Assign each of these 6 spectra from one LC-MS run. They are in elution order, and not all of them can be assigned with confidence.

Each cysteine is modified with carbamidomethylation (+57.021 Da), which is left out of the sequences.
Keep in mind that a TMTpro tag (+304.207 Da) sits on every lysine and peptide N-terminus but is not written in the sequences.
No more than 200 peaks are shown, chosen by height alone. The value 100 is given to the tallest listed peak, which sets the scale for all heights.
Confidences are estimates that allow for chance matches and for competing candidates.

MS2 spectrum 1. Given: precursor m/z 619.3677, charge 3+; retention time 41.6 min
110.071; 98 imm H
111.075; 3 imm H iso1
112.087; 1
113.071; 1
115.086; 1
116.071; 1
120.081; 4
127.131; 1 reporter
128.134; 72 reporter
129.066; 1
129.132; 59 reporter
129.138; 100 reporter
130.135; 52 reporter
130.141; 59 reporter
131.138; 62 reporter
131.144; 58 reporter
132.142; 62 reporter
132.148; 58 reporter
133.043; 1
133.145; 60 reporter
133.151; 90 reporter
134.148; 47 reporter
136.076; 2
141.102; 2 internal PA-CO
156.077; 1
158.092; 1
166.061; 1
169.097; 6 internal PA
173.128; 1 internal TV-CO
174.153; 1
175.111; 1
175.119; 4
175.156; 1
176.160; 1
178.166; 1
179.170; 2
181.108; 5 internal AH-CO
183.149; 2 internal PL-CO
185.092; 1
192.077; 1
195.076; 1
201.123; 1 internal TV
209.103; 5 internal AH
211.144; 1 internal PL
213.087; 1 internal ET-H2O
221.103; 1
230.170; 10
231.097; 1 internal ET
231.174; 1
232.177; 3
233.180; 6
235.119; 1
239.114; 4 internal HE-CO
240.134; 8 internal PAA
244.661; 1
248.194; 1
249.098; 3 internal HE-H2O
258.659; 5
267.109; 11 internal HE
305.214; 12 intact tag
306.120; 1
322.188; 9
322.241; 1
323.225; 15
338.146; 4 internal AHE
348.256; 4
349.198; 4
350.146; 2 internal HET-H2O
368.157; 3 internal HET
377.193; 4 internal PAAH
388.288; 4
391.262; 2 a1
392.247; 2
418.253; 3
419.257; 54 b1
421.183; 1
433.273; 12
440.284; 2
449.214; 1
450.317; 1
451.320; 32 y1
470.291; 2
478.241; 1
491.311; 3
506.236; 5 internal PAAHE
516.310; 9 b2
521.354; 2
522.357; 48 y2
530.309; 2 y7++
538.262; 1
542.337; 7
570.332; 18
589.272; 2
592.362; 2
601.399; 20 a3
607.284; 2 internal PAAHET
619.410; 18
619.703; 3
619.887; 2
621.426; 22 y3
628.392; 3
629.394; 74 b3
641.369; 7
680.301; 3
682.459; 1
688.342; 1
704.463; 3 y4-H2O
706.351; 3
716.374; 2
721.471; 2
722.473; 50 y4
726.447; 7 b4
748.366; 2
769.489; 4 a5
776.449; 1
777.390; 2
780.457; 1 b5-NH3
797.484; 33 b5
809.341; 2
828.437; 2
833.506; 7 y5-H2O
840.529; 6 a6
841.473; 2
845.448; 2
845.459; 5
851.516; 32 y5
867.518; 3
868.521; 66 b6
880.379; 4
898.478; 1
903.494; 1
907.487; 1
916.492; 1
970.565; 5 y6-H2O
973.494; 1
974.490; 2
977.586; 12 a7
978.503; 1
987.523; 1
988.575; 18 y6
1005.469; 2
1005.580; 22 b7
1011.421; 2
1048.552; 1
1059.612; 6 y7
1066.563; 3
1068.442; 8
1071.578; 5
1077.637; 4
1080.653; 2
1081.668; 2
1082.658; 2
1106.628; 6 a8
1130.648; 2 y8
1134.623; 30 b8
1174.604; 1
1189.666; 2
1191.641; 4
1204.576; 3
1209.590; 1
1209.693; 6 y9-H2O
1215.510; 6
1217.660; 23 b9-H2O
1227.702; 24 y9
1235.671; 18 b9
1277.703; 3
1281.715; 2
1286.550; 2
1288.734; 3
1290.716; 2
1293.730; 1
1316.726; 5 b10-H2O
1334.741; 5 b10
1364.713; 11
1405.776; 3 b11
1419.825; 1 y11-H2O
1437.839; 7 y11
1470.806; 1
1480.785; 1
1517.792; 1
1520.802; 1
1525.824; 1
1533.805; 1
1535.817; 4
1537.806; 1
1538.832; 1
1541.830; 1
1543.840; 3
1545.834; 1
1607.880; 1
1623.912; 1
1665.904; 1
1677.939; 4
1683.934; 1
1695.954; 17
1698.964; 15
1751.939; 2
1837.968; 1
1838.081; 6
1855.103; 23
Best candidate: NPLPAAHETVAK
Estimated confidence: 99%
Bond coverage: 11 of 11
Protein match: Hemopexin (Hpx, P20059)
Measured neutral mass: 1855.081 Da
Specificity: one end was not made by the enzyme

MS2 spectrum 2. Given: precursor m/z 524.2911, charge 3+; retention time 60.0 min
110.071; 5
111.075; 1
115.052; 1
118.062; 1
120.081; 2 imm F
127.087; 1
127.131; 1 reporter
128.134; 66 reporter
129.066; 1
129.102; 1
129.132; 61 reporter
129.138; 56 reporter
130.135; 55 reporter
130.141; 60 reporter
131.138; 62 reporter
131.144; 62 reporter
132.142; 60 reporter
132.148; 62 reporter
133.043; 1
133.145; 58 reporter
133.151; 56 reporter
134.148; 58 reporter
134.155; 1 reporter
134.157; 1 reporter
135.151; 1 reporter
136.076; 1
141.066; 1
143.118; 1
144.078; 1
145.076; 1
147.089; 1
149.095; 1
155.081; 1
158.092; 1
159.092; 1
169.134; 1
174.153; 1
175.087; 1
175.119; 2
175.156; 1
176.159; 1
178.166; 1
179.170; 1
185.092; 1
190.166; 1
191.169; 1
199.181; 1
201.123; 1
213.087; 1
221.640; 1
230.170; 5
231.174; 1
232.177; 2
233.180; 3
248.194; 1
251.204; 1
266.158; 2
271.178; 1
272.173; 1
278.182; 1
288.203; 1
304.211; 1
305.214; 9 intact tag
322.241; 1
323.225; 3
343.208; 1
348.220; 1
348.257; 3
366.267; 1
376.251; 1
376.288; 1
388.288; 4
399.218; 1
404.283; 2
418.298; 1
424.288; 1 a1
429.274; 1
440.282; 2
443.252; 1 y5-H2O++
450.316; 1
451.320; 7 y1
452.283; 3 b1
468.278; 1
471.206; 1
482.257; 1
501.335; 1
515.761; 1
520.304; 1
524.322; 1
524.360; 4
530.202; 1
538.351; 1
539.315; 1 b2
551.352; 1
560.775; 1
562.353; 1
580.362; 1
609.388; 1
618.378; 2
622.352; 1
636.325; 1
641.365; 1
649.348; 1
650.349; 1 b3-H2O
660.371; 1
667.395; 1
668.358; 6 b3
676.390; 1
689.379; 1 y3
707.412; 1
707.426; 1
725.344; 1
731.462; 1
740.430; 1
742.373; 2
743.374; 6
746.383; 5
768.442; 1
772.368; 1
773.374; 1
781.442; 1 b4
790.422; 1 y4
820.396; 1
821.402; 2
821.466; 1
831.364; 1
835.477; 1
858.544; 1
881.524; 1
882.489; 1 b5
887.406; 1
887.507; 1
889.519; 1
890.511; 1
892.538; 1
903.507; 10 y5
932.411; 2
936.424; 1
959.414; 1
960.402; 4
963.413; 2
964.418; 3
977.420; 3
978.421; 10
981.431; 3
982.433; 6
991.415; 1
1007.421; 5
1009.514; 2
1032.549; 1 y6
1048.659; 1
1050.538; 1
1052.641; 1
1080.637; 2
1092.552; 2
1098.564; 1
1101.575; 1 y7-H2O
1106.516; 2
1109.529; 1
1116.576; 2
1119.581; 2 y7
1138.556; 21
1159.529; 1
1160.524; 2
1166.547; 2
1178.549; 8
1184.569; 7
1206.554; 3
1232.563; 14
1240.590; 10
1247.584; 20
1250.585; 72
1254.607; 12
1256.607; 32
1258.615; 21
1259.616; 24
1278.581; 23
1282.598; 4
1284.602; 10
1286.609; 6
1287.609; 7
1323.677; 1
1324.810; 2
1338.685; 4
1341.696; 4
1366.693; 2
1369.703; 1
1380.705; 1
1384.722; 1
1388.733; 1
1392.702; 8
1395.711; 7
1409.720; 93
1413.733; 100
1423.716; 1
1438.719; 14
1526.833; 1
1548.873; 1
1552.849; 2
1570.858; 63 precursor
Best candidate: FSELTSEK and a sodium ion in place of a proton (+21.982 Da), position not fixed by the fragments
Estimated confidence: 40%
Measured neutral mass: 1569.851 Da

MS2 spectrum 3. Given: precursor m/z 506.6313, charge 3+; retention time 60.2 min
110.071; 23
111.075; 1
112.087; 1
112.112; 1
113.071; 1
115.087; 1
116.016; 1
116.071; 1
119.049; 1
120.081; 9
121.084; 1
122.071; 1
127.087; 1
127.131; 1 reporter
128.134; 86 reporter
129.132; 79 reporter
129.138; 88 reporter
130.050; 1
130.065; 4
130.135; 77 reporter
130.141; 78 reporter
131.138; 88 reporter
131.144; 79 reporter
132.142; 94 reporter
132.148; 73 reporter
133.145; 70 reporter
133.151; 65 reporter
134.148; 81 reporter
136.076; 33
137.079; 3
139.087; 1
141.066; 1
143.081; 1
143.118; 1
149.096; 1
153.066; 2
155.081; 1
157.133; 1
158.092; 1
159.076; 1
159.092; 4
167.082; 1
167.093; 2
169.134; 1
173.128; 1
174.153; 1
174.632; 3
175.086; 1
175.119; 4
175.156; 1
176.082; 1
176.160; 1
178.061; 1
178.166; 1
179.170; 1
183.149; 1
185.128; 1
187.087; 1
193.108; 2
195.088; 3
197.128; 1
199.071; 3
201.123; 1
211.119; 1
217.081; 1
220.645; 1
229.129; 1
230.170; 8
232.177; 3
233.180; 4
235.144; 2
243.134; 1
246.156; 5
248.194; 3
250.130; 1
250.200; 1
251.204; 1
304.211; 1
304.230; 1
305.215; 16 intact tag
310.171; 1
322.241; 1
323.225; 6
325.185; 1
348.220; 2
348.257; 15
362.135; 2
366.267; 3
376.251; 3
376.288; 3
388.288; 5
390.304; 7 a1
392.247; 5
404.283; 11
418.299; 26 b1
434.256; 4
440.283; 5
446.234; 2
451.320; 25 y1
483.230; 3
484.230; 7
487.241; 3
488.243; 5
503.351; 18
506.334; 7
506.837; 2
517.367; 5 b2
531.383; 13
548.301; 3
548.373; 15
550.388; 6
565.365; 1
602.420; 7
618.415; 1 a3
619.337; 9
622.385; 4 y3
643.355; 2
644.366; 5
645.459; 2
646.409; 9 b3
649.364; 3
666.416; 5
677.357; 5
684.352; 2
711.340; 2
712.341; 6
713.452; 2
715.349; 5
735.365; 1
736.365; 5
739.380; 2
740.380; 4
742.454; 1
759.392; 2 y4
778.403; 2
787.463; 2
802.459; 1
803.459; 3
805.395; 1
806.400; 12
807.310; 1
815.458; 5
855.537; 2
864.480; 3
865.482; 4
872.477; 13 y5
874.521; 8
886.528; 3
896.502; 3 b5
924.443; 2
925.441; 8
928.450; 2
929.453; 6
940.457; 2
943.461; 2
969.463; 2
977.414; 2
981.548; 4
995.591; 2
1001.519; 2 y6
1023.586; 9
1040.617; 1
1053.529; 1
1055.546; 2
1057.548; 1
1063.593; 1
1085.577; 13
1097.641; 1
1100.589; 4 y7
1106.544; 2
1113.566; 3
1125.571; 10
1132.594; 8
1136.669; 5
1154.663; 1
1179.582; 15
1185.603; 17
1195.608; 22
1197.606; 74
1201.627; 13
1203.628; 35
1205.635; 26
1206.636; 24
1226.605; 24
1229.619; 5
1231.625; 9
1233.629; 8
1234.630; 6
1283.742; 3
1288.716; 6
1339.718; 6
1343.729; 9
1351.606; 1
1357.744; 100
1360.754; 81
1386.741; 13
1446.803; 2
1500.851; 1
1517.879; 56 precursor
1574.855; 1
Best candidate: LVEIDNGK, carrying a sodium ion in place of a proton (+21.982 Da) at an undetermined site
Estimated confidence: 40%
Measured neutral mass: 1516.872 Da

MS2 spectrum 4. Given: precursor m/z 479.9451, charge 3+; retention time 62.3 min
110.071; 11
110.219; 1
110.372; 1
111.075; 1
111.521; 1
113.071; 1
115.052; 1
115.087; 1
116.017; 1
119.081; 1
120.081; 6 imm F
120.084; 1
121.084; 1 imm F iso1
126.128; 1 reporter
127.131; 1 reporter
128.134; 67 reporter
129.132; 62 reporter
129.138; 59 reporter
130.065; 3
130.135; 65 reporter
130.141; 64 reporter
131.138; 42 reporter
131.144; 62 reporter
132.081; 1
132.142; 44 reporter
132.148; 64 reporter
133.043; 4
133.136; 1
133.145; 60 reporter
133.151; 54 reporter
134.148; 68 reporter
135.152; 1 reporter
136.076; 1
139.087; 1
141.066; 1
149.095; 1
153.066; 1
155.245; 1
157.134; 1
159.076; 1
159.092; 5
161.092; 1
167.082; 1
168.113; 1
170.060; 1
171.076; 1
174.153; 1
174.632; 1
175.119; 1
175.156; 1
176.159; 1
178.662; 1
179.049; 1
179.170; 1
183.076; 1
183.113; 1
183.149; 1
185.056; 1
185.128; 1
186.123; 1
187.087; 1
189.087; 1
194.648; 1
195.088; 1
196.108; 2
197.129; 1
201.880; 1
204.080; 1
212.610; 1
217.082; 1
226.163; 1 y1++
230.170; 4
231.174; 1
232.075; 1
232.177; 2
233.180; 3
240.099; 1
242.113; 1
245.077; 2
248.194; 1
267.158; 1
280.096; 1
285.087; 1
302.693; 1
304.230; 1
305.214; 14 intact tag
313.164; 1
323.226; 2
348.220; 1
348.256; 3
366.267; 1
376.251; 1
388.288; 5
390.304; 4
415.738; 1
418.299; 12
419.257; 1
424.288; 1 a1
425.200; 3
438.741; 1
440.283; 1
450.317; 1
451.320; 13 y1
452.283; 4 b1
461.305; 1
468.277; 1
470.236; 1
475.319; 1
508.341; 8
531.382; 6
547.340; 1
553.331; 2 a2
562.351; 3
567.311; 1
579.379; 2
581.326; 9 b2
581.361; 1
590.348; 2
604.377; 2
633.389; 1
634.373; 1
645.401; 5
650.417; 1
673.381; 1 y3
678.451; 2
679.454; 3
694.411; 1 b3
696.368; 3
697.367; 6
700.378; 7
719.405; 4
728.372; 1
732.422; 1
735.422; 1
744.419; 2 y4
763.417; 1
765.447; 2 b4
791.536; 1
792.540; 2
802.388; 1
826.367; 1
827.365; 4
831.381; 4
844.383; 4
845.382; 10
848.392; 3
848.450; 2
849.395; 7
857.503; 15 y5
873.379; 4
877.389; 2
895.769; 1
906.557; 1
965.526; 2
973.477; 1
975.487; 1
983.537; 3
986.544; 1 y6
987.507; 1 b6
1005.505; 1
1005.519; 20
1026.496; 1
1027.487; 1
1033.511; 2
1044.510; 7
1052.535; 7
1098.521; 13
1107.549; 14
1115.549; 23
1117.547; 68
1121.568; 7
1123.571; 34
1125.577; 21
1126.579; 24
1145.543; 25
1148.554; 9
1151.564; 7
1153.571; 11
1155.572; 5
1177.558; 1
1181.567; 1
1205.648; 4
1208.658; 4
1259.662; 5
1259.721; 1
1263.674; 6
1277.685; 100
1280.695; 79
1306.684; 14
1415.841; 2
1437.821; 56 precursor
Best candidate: FEIAAEK + a sodium ion in place of a proton (+21.982 Da) (site open)
Estimated confidence: 40%
Measured neutral mass: 1436.813 Da

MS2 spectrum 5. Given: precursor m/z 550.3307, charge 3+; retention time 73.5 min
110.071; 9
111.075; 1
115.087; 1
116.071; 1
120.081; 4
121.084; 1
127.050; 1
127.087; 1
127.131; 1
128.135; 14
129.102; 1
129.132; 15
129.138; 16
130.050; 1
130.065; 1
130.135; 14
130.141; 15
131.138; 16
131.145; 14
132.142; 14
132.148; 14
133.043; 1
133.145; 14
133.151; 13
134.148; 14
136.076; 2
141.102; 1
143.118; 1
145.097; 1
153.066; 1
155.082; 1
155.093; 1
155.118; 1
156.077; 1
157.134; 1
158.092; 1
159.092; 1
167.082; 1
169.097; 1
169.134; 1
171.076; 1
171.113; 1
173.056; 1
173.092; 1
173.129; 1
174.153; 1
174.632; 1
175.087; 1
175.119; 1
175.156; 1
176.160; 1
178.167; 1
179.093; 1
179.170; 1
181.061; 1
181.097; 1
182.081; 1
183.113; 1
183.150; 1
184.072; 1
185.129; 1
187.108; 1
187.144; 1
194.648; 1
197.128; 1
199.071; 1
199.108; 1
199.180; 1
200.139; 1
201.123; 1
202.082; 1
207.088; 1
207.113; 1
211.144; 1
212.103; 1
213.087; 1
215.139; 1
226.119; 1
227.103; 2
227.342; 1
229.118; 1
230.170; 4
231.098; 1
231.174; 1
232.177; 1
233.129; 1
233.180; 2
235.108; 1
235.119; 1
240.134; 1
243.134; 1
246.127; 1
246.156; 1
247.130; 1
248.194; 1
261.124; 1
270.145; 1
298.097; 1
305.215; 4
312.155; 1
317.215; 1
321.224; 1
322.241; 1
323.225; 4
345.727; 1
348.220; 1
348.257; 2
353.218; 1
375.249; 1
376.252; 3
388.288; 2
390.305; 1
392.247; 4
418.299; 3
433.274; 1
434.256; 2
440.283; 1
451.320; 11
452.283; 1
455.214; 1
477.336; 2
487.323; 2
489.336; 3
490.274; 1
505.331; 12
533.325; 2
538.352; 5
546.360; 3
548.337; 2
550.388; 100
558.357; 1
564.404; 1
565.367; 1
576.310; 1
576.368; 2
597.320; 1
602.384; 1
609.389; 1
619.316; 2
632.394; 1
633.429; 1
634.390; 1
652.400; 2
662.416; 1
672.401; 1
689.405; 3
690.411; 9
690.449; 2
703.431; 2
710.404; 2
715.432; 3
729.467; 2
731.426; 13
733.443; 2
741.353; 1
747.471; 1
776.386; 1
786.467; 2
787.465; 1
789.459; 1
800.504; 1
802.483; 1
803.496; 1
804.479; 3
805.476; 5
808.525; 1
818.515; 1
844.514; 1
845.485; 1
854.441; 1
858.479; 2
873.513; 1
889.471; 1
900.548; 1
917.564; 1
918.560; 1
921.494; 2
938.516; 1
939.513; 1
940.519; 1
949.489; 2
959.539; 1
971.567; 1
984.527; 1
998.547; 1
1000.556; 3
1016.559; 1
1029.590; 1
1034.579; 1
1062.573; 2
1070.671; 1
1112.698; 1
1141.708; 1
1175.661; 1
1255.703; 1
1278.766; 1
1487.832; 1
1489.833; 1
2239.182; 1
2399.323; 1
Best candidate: not identified
Measured neutral mass: 1647.970 Da

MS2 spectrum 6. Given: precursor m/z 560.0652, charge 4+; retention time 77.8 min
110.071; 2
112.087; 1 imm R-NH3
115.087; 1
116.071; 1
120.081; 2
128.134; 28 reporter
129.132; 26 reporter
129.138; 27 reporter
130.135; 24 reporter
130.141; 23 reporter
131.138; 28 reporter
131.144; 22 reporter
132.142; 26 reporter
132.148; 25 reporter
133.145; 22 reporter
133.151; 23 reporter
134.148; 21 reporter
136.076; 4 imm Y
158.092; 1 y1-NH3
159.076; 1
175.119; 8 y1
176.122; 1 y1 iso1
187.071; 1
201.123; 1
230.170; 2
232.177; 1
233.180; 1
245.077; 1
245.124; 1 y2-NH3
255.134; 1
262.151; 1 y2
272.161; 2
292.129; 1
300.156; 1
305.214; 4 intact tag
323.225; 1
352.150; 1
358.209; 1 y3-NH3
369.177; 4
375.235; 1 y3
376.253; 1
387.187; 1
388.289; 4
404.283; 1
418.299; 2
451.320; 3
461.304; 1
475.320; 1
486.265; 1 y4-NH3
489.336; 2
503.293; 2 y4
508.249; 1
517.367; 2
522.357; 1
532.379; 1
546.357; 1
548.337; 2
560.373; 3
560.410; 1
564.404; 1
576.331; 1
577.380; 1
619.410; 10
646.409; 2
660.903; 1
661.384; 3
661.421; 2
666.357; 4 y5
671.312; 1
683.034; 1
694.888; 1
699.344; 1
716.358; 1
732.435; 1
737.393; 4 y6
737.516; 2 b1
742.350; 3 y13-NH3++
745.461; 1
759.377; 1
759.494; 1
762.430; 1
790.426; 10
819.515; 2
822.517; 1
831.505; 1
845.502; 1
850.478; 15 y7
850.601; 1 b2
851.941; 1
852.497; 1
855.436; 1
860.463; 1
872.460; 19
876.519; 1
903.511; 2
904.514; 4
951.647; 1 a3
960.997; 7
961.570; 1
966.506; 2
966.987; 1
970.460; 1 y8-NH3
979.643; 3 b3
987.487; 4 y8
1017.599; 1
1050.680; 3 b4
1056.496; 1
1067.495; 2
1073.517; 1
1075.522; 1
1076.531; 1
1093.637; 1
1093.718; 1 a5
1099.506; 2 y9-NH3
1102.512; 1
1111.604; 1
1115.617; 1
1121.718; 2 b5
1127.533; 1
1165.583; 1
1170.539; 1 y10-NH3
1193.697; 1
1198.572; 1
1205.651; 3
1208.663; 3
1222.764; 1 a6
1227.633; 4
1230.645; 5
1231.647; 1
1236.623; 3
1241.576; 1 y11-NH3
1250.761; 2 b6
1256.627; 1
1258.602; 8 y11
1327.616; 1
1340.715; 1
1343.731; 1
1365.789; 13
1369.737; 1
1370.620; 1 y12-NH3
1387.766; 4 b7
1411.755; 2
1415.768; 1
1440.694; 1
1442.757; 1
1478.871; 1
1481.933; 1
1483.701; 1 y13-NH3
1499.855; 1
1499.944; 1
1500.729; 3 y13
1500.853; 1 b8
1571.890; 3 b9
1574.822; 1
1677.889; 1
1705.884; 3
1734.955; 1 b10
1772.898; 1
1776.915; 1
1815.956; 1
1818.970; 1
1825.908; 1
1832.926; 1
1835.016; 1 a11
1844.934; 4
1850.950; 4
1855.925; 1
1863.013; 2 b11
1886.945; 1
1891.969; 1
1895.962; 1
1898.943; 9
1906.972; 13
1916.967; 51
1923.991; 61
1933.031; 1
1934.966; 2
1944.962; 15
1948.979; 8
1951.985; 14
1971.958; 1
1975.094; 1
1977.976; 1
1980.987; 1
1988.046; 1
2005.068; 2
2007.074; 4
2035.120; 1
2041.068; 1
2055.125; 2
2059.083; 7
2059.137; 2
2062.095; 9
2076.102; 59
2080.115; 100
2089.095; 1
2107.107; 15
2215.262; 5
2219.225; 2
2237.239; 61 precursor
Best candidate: KLEAAEDIAYQLSR + a sodium ion in place of a proton (+21.982 Da) (site open)
Estimated confidence: 40%
Measured neutral mass: 2236.232 Da

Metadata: Organism: Rattus norvegicus. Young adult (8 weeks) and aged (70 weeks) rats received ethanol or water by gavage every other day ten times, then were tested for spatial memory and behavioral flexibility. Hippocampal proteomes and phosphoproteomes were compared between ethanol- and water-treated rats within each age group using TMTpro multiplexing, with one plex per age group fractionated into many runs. Sample details: material: hippocampus; time: aged (70 weeks old at start); tmt mix: ethanol gavage and water gavage rats; fraction: 4. The protease here was trypsin. Mass spectrometer used: Q Exactive HF.